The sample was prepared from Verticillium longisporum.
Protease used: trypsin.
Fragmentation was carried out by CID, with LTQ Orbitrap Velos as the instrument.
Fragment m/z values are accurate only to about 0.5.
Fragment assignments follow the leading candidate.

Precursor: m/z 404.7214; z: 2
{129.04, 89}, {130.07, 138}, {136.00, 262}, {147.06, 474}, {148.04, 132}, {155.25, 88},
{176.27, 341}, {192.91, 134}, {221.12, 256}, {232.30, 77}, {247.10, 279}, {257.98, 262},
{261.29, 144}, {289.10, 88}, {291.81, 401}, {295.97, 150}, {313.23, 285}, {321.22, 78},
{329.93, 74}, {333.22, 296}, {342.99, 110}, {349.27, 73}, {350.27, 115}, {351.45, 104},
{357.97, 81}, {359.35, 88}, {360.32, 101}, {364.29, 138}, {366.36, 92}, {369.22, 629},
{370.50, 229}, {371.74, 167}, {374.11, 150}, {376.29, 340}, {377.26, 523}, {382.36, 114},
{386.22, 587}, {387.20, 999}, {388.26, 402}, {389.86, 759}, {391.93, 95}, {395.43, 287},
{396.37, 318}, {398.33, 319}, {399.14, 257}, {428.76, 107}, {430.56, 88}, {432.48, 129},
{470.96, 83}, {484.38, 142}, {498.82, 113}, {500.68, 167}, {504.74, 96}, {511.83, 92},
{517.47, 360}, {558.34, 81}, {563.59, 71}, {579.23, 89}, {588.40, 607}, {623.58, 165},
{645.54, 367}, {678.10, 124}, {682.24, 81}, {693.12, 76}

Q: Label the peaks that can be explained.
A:
147.06	y1 +K
333.22	y2 +W
517.47	y4 +LA
588.40	y5 +A
645.54	y6 +G
221.12	b2 +YG
129.04	y1-H2O
130.07	y1-NH3
386.22	y3-H2O
387.20	b4-H2O or y3-NH3

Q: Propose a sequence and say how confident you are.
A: YGALAWK - 98%